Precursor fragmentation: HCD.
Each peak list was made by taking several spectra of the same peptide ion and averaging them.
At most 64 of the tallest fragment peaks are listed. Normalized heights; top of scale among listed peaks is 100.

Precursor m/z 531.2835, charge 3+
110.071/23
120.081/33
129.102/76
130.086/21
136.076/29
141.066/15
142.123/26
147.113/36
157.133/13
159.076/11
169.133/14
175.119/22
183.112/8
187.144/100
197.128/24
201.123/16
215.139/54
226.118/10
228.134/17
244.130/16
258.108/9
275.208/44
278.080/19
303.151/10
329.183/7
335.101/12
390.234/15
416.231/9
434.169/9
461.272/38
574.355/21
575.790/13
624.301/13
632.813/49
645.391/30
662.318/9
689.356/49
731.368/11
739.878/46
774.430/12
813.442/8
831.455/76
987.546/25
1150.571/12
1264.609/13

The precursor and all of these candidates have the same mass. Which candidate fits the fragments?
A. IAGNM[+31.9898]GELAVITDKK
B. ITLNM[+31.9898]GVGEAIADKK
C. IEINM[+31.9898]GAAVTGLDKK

B. Ion types: b and y; matched: 4 for A, 18 for B and 4 for C.

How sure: 99%
Peaks accounted for: a2 (187.144) | y8 (831.455) | y1-H2O (129.102) | b2 (215.139) | y12++ (632.813) | y13++ (689.356) | y14++ (739.878) | y2 (275.208) | y4 (461.272) | y1 (147.113) | y6 (645.391) | y10 (987.546) | b2-H2O (197.128) | y1-NH3 (130.086) | y5 (574.355) | int NM[+31.9898] (278.080) | int LN (228.134) | int DK (244.130) | y3 (390.234) | y11++ (575.790) | y12-NH3++ (624.301) | y12 (1264.609) | y7 (774.430) | int NM[+31.9898]G (335.101) | y11 (1150.571) | y14-NH3++ (731.368) | y8++ (416.231) | int GEA (258.108) | b6 (662.318) | int NM[+31.9898]GV (434.169) | y8-H2O (813.442) | int TLN (329.183)